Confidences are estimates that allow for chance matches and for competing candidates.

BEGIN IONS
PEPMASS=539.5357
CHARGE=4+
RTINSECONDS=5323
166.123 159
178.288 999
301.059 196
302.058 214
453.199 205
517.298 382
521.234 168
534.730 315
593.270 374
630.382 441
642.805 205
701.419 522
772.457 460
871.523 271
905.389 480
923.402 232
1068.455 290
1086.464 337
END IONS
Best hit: HHFEVDASYVVVAALGELAK - 0.90
Chemical formula: C99H151N25O29 | Calculated monoisotopic mass: 2154.1110 Da | Error: +1.3 ppm | Explained intensity: 75% | Bond coverage: 9 of 19 | Protein: Pyruvate dehydrogenase E1 component (aceE, P0AFG9) | Residues: 840-859 | Taxon: Escherichia coli
What each peak is: 701.419 [y7] | 905.389 [b8-H2O] | 772.457 [y8] | 630.382 [y6] | 517.298 [y5] | 593.270 [b10²⁺] | 1086.464 [b9] | 534.730 [b9-H2O²⁺] | 1068.455 [b9-H2O] | 871.523 [y9] | 923.402 [b8] | 642.805 [b11²⁺] | 453.199 [b8-H2O²⁺] | 166.123 [y3²⁺]

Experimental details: Derived from Escherichia coli. Experimental condition: run type: fraction series; strain: K12; material: affinity pull-down eluate from cell lysate; genotype: SPA-tagged nusG; treatment: anti-FLAG pull-down, bait NusG; extract: sulfo-SDA crosslinked tryptic peptides, peptide size exclusion fraction; fraction: SEC fraction 08. enzyme=trypsin. Source instrument: Orbitrap Fusion Lumos.